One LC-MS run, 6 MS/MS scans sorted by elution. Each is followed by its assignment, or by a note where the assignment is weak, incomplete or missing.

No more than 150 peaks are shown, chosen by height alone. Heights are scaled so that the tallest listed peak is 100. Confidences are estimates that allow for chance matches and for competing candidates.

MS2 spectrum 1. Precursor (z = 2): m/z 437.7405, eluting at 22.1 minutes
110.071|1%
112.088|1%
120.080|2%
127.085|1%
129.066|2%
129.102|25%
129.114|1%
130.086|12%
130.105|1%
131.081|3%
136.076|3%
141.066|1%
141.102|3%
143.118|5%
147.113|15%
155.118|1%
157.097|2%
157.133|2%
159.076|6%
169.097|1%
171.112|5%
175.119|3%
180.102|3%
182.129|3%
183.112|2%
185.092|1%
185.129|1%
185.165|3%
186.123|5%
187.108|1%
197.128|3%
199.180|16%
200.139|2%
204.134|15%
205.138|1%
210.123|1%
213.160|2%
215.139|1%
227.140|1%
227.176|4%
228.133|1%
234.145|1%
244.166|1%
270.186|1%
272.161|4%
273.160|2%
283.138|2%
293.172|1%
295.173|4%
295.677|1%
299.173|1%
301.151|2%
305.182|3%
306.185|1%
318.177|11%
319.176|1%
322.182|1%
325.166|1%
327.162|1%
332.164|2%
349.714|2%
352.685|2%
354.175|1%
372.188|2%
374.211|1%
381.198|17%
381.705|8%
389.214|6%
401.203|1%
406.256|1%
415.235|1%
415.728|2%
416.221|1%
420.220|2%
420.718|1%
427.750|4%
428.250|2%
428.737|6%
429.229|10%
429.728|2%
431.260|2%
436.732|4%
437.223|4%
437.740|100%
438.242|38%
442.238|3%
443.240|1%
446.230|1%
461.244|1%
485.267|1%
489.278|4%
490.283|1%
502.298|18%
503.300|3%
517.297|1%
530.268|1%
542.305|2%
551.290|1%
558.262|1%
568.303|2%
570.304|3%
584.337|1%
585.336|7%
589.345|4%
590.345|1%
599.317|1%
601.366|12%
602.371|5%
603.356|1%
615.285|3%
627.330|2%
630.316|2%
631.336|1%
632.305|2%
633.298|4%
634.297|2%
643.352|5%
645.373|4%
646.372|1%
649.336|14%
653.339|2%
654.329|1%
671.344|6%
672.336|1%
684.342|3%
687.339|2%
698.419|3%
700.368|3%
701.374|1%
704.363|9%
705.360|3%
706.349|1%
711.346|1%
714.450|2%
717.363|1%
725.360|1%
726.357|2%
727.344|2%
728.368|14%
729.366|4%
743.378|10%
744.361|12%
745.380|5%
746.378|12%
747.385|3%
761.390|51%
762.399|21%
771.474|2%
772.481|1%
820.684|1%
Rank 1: unknown
Some peaks fit a peptide that may have been co-isolated: TGIVLANGK, charge 2, m/z 436.76; its peaks: y1 147.113, b2 159.076, y2 204.134, b3 272.161, y3 318.177, y4 389.214, y5 502.298, y6 601.366, y7 714.450, y8 771.474

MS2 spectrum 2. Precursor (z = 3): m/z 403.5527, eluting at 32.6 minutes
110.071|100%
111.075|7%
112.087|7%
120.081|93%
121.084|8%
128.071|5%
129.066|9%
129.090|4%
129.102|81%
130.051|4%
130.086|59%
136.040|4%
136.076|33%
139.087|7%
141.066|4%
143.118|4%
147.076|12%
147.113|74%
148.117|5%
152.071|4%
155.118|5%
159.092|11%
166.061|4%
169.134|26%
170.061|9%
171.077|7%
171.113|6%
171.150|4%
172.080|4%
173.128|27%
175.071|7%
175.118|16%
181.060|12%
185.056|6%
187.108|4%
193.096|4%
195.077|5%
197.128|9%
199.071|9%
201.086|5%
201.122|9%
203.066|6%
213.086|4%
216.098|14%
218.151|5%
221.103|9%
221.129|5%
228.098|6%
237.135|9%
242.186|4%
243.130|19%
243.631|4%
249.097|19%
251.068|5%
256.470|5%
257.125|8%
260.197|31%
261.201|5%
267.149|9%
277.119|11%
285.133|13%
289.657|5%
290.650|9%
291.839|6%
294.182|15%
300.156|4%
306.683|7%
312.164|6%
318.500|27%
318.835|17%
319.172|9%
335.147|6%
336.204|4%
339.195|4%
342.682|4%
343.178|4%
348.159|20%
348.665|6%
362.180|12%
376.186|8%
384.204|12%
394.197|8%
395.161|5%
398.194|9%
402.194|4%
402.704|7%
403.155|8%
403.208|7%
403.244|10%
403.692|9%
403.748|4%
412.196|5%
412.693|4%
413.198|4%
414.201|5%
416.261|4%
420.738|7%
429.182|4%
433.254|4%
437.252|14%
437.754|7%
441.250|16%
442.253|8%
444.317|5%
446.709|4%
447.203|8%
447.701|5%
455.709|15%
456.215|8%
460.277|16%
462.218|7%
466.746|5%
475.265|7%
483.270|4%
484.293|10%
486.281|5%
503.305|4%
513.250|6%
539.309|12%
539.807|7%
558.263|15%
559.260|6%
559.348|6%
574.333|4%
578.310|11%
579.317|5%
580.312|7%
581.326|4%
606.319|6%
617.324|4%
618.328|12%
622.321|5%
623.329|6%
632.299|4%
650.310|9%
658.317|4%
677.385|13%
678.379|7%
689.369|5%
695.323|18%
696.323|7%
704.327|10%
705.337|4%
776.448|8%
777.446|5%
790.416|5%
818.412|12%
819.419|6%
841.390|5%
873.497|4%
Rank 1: MNRFTVAELK - likely
Assigned peaks:
  112.087 immonium R-NH3
  120.081 immonium F
  121.084 immonium F M+1
  129.102 y1-H2O
  130.086 y1-NH3
  147.113 y1
  148.117 y1 M+1
  242.186 y2-H2O
  260.197 y2
  261.201 y2 M+1
  300.156 VAE internal
  460.277 y4
  539.309 y9++
  539.807 y9++ M+1
  559.348 y5
  632.299 b5-H2O
  650.310 b5

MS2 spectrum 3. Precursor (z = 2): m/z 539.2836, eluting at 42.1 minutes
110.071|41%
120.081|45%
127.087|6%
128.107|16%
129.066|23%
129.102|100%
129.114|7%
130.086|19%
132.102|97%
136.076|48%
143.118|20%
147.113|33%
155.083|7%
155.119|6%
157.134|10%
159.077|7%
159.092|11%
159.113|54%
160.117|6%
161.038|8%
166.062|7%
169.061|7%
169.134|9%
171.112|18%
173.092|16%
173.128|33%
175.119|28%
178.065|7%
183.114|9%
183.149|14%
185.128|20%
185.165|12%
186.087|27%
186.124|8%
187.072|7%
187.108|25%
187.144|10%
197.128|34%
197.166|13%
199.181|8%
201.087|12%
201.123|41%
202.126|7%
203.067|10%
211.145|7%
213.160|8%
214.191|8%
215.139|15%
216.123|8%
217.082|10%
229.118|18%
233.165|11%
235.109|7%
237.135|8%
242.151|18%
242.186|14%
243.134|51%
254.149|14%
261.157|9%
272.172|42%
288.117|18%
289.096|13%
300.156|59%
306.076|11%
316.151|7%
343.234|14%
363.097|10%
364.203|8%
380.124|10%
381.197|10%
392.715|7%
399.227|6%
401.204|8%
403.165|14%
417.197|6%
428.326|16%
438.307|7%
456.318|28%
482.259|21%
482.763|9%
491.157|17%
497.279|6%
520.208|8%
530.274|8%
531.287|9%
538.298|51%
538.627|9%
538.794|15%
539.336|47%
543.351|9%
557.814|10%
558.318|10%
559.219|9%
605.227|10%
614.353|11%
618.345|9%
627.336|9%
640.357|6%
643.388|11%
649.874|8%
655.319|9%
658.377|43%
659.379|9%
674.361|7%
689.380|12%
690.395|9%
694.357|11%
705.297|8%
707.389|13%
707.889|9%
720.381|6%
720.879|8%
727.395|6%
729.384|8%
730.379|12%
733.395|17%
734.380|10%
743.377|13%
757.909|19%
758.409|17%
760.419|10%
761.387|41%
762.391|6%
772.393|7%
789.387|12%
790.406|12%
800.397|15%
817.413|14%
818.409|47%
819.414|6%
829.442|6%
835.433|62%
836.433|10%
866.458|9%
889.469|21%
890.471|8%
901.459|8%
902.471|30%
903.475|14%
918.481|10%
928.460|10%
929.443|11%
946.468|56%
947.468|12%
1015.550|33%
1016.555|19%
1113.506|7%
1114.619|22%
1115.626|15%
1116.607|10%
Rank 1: no confident match

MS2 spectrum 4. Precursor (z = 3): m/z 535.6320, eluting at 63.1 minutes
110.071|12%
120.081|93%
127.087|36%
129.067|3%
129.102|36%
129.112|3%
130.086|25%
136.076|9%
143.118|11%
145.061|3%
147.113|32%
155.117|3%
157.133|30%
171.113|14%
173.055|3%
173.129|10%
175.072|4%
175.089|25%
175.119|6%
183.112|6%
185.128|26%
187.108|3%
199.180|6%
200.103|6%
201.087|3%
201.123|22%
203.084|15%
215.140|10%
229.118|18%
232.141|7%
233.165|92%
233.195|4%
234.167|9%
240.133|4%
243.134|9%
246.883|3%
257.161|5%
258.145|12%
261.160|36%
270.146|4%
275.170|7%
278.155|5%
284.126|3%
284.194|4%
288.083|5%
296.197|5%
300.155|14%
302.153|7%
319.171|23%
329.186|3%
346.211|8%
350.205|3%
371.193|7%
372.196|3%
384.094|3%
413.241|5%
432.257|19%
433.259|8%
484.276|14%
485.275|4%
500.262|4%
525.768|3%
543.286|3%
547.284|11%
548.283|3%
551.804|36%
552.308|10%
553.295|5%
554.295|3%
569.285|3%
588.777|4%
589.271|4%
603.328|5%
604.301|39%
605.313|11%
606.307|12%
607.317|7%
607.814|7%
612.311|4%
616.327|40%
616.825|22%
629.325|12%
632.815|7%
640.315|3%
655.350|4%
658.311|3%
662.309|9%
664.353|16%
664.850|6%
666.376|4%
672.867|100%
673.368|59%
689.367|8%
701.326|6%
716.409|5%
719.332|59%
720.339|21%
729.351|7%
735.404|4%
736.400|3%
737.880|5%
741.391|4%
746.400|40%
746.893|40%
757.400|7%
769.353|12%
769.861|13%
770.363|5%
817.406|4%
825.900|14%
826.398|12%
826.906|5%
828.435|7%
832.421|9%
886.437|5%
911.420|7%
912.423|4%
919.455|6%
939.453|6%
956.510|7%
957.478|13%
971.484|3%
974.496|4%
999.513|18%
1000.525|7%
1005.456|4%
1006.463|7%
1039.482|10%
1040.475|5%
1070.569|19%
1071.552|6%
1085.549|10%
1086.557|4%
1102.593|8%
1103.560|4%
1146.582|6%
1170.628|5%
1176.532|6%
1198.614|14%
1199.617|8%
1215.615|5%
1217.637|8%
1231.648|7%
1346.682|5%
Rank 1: LFLEGFRLPGEAQK - confident
Assigned peaks:
  120.081 immonium F
  129.102 y1-H2O
  129.112 immonium R
  130.086 y1-NH3
  147.113 y1
  233.165 a2
  234.167 a2 M+1
  257.161 y2-H2O
  258.145 y2-NH3
  261.160 b2
  275.170 y2
  284.126 PGE internal
  300.155 LEG internal
  329.186 y3-NH3
  346.211 y3
  543.286 y10-NH3++
  551.804 y10++
  552.308 y10++ M+1
  607.814 y11-NH3++
  616.327 y11++
  616.825 y11++ M+1
  629.325 y6
  664.353 y12-NH3++
  664.850 y12-NH3++ M+1
  672.867 y12++
  673.368 y12++ M+1
  689.367 b6-H2O
  746.400 y13++
  1102.593 y10
  1231.648 y11
Apparently also in the isolation window: LAVEALSSLDGDLSGR, charge 3, m/z 534.95; its peaks: y1 175.119, b2 185.128, y2 232.141, b3 284.194, y3 319.171, b4 413.241, y4 432.257, b5 484.276, y5 547.284, y6 604.301, y7 719.332, y8 832.421

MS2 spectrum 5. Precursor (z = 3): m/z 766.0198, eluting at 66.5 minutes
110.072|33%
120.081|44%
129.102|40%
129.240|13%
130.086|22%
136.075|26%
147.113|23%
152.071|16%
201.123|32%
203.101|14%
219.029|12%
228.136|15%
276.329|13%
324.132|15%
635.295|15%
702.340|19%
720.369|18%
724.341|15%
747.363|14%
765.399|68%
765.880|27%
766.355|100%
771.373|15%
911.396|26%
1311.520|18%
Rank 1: unidentified

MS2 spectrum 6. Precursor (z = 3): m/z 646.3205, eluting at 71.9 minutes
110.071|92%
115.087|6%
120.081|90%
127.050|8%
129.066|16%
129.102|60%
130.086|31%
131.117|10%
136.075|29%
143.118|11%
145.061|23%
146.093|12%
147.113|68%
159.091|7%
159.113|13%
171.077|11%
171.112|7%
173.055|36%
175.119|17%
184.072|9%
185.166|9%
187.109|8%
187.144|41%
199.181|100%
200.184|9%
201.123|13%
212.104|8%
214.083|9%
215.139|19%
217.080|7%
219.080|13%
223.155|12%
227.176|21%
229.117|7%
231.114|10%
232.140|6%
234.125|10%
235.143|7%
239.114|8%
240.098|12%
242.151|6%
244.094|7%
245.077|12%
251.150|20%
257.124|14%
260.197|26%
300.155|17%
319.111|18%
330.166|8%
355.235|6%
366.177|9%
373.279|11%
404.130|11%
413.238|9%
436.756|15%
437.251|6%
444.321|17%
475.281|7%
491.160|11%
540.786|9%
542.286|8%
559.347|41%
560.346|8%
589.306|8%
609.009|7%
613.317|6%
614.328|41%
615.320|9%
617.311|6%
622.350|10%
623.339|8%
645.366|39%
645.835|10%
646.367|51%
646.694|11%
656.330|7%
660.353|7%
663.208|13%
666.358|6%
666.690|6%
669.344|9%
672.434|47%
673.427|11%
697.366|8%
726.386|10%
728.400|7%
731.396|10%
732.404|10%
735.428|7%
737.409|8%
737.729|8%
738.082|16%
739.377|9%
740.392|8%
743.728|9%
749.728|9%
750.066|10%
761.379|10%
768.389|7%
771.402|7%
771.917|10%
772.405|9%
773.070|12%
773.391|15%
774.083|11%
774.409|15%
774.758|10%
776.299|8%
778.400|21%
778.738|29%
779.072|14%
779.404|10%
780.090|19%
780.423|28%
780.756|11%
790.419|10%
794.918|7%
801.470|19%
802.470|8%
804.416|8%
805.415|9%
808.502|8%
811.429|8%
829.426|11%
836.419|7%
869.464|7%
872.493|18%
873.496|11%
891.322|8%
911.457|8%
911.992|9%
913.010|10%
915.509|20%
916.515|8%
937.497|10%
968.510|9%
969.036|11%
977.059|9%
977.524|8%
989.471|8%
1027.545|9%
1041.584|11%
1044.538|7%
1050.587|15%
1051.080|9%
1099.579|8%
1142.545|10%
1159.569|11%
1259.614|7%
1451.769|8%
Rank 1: unidentified

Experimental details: The study covers Homo sapiens and Mus musculus. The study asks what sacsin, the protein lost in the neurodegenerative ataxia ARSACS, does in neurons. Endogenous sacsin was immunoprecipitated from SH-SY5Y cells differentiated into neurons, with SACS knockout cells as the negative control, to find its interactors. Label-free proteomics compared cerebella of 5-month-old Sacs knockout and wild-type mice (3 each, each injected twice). The sample: strain: C57BL/6; material: cerebellum; genotype: Sacs knockout; extract: whole tissue lysate (8 M urea); method: Orbitrap Exploris 480. enzyme=trypsin. Note that fragmentation was by HCD.